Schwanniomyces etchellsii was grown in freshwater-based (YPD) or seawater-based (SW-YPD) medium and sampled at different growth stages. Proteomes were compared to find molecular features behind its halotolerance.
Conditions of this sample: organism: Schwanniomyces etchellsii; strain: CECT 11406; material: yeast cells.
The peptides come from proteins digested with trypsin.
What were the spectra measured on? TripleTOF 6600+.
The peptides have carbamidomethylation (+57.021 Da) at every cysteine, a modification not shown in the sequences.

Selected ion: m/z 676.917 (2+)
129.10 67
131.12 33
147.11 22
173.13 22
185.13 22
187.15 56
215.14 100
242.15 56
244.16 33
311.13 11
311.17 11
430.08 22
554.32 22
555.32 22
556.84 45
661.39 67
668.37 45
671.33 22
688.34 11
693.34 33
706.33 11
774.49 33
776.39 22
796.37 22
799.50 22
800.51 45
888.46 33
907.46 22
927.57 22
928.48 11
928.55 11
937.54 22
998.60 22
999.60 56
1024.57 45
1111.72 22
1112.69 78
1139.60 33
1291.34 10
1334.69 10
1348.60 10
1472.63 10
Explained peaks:
147.11 y1
244.16 y2
799.50 y7
927.57 y8
998.60 y9
242.15 b2
554.32 b5
129.10 y1-H2O
Top hit: LQLAQITNVKPK (prob. 0.99)
PTMs: none | Chemical formula: C61H109N17O17 | Backbone bonds with an ion: 6 of 11 | Neutral mass: 1351.819 Da | Order taken from the database: L1-Q2, I6-K10